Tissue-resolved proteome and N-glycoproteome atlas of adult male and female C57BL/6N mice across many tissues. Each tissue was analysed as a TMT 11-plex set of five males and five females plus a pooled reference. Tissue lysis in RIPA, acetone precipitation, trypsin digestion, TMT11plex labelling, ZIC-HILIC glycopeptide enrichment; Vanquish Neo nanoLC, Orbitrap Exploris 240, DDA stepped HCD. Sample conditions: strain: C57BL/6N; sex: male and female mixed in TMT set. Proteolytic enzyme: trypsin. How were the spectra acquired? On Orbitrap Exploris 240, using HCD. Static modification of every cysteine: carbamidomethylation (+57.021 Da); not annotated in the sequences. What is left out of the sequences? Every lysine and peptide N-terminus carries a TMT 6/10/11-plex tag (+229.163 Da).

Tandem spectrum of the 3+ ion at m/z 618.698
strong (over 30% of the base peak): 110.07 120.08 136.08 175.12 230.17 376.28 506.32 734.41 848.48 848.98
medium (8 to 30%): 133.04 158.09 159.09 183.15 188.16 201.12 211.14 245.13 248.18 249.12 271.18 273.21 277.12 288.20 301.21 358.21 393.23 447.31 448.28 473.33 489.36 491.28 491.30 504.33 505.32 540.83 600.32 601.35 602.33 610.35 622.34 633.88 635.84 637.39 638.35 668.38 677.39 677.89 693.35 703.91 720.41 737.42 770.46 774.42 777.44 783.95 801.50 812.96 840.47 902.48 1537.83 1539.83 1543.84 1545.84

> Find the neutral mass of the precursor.
Applying (m/z − 1.00728) × 3 yields 1853.072 Da.

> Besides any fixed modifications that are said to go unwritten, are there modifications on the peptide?
None.

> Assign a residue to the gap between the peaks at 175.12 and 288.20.
Taking the difference yields 113.08, in agreement with leucine or isoleucine (L/I), residue mass 113.08.

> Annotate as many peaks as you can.
ion	m/z
y1 +R	175.12
y2 +L	288.20
y6	774.42
y8 +GA	902.48
y10++ +FK	703.91
y11++ +F	777.44
b1 +A	301.21
b2 +F	448.28
b5++ +FKG	505.32
b6++ +A	540.83
b7++ +W	633.88
b8++ +S	677.39
b9++ +N	734.41
b10++ +V	783.95
y1-NH3	158.09
y2-NH3	271.18
b8-H2O++	668.38
a1	273.21
F immonium	120.08
W immonium	159.09
tag ion	230.17
b8++ isotope	677.89

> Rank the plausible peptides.
  AFFKGAWSNVLR (prob. 99%)

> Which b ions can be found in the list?
b1, b2, b5, b6, b7, b8, b9 and b10.

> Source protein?
ADP/ATP translocase 1 (Slc25a4, P48962), residues 269 to 280; the same sequence is also encoded elsewhere (other genes: 1).

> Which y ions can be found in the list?
y1, y2, y6, y8, y10 and y11.

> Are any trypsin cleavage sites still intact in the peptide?
Cleavage did not occur after K4; the total is 1.